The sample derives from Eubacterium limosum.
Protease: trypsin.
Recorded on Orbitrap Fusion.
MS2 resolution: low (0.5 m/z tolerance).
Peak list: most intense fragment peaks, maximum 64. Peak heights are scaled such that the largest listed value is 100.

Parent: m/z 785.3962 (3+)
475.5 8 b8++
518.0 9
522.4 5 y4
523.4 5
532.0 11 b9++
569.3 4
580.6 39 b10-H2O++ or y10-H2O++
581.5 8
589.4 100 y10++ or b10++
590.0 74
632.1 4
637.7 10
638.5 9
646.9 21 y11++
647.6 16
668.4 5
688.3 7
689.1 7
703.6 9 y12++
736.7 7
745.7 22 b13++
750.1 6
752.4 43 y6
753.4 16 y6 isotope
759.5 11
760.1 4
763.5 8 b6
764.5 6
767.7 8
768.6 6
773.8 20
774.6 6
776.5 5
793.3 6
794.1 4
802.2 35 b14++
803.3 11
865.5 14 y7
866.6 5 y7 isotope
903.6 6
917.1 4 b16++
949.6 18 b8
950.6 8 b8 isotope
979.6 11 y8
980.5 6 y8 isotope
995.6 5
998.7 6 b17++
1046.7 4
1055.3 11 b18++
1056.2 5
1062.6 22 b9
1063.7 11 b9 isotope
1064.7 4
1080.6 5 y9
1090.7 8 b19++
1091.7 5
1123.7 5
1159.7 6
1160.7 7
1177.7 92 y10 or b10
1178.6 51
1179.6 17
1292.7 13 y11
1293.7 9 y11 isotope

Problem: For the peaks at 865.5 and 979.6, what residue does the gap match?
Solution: Gap: 114.1 | Match: asparagine (N) | Residue mass: 114.0

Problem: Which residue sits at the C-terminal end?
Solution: Arginine (R)

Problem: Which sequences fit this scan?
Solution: WVLHNIGEIDPTNIDDYIAR, probability 99%

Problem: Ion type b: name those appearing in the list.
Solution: b6, b8, b9, b13, b14, b16, b17, b18 and b19.

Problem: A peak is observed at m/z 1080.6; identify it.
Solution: The ion y9 accounts for m/z 1080.6: the last 9 residues (TNIDDYIAR), charge 1+.

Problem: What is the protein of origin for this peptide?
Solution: NADH dehydrogenase (B2M23_16040, A0AAC9W4I4), residues 116 to 135 (not unique: other genes encoding it, 2).

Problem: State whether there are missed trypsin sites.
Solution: None.